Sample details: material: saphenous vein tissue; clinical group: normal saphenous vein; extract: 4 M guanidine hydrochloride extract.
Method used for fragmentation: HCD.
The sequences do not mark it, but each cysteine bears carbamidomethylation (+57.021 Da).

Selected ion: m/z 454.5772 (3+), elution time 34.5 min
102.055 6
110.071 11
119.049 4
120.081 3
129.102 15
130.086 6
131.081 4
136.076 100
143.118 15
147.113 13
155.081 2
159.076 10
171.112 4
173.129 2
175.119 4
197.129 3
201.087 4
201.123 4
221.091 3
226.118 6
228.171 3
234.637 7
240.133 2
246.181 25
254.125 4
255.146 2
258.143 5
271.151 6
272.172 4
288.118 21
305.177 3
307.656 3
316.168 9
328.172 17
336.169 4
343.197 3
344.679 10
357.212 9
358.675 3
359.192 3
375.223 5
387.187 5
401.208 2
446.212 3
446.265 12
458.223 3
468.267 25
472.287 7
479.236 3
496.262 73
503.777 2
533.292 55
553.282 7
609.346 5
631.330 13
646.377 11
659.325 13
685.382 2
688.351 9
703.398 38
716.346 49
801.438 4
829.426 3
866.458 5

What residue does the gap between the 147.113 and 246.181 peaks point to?
The gap equals 99.068 and corresponds to valine (V), which has a residue mass of 99.068.

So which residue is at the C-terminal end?
Lysine (K)

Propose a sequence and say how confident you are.
NRGPAYGLSAEVK
Estimated probability: 99%

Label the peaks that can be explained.
136.08 (Imm-Y); 496.26 (b5); 533.29 (y5); 716.35 (b7); 703.40 (y7); 468.27 (a5); 246.18 (y2); 288.12 (int SAE); 328.17 (b3); 129.10 (y1-H2O); 143.12 (int GL-CO); 631.33 (a6); 147.11 (y1); 659.33 (b6); 446.27 (y4); 646.38 (y6); 159.08 (int SA); 357.21 (y3-H2O); 688.35 (a7); 130.09 (y1-NH3); 226.12 (int GPA); 271.15 (b2); 102.06 (Imm-E); 258.14 (y5-H2O^2); 387.19 (int SAEV); 375.22 (y3); 866.46 (y8); 201.09 (int AE); 801.44 (a8); 254.13 (b2-NH3); 171.11 (int GL); 131.08 (int SA-CO); 201.12 (int LS); 358.68 (b7^2); 221.09 (int YG); 479.24 (b5-NH3); 829.43 (b8); 343.20 (y7-H2O^2); 228.17 (y2-H2O); 685.38 (y7-H2O); 173.13 (int LS-CO); 155.08 (int GP)

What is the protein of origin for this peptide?
Calponin-1 (CNN1, P51911), residues 7 to 19.